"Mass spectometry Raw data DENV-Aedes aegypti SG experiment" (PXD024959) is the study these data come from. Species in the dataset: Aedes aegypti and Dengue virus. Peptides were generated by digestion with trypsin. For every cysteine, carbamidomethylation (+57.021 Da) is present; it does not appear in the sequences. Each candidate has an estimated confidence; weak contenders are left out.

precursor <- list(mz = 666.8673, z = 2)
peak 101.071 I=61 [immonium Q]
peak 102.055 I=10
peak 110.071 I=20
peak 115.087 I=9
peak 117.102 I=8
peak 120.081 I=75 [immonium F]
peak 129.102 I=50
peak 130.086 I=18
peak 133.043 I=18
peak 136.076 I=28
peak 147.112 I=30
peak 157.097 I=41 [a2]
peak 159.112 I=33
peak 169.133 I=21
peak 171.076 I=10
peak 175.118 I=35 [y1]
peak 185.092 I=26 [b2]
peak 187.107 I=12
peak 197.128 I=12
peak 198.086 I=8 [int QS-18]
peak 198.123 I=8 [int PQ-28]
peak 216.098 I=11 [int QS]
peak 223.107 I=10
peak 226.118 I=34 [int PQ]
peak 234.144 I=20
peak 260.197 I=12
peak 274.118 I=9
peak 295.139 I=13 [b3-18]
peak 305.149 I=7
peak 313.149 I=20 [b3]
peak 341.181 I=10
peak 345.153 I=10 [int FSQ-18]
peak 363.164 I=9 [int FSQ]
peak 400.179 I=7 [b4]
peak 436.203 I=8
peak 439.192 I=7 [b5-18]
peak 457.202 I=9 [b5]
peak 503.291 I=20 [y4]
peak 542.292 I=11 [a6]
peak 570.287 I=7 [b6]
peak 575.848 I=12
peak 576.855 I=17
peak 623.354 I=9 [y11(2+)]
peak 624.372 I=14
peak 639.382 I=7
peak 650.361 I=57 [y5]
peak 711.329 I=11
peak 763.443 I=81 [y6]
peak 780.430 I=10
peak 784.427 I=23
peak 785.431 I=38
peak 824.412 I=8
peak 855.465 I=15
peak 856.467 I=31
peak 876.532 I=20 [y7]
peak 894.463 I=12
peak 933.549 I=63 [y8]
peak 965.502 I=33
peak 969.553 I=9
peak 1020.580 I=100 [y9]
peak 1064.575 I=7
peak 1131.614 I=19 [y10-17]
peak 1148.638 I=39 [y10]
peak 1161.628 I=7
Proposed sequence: SPQSGIIFSQLR 99%
Elemental formula: C59H97N17O18
Matched intensity: 57%
Bonds covered: 9 of 11
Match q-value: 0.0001
Residues the ladder does not order: S9-L11